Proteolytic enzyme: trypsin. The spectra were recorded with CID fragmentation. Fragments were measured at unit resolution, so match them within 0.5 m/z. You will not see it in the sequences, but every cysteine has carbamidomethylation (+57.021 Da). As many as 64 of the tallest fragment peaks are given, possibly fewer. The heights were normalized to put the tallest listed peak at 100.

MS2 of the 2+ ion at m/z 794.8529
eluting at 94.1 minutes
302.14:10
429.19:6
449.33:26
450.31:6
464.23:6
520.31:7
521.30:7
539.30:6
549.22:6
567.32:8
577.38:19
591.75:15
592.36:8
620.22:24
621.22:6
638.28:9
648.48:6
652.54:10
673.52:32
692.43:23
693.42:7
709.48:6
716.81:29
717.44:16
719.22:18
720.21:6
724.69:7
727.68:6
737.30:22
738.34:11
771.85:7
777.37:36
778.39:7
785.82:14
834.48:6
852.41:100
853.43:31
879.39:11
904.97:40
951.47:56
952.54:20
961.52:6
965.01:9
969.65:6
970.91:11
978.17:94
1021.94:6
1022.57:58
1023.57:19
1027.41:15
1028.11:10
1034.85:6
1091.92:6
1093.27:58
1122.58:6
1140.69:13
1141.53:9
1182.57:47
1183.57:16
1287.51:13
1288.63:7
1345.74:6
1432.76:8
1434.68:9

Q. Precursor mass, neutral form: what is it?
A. 1587.691 Da, where the mass equals 2 times (m/z − 1.00728).

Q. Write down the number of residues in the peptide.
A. The peptide has 14 residues.

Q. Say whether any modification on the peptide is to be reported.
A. Yes, it bears a heavy SILAC label on K14.

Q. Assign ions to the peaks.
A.
302.14: y2 +FK(+8)
449.33: y3 +F
520.31: y4 +A
577.38: y5 +G
692.43: y6 +D
852.41: y7 +C
951.47: y8 +V
1022.57: y9 +A
1182.57: y10 +C
591.75: y10++
1345.74: y11 +Y
673.52: y11++
1432.76: y12 +S
716.81: y12++
567.32: b5
638.28: b6 +A
737.30: b7 +V
1287.51: b12
1434.68: b13 +F
834.48: y7-H2O
549.22: b5-H2O
620.22: b6-H2O
879.39: b8-H2O
1122.58: b11-H2O
539.30: a5
785.82: p-H2O++
450.31: y3 isotope
621.22: b6-H2O isotope
693.42: y6 isotope
738.34: b7 isotope
853.43: y7 isotope
952.54: y8 isotope
1023.57: y9 isotope
1183.57: y10 isotope
1288.63: b12 isotope

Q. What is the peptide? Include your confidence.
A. GVSYCAVCDGAFFK(+8)
Match probability: 0.99

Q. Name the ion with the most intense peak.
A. The signal at m/z 852.41 corresponds to y7, namely the last 7 residues (CDGAFFK), charge 1+.

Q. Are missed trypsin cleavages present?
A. Count: 0.

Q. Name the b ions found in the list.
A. b5, b6, b7, b12 and b13.

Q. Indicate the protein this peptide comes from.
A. Thioredoxin reductase (trxB, P66010), residues 130 to 143.